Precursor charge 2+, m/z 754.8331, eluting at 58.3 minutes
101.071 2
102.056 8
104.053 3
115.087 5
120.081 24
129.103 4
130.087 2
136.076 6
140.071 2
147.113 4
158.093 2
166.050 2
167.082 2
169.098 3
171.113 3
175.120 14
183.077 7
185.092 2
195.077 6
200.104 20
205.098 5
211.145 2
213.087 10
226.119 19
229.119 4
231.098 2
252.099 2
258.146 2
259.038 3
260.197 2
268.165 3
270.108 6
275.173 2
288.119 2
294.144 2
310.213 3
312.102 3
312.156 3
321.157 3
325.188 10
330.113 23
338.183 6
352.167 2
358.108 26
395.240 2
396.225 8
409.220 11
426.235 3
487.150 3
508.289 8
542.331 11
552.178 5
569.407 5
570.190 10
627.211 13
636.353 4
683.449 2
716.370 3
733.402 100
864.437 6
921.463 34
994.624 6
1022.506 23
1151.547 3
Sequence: C[Pyro-carbamidomethyl]DVETGMPQVAYR
How sure: likely
Peaks accounted for: 175.120 y1, 338.183 y2, 409.220 y3, 508.289 y4, 636.353 y5, 733.402 y6, 864.437 y7, 921.463 y8, 1022.506 y9, 1151.547 y10, 259.038 b2, 358.108 b3, 487.150 b4, 158.093 y1-NH3, 321.157 y2-NH3, 716.370 y6-NH3, 570.190 b5-H2O, 627.211 b6-H2O, 330.113 a3, 171.113 internal-VA, 213.087 internal-ET-H2O, 226.119 internal-PQ, 229.119 internal-VE, 231.098 internal-ET, 270.108 internal-ETG-H2O, 288.119 internal-ETG, 325.188 internal-PQV, 396.225 internal-PQVA, 101.071 Q immonium, 102.056 E immonium, 104.053 M immonium, 136.076 Y immonium

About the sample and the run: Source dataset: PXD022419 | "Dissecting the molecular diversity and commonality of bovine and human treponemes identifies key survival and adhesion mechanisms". The sample: organism: Treponema sp. T19; material: cell pellet. The sample was digested using trypsin. The experiment used Q Exactive as its mass spectrometer.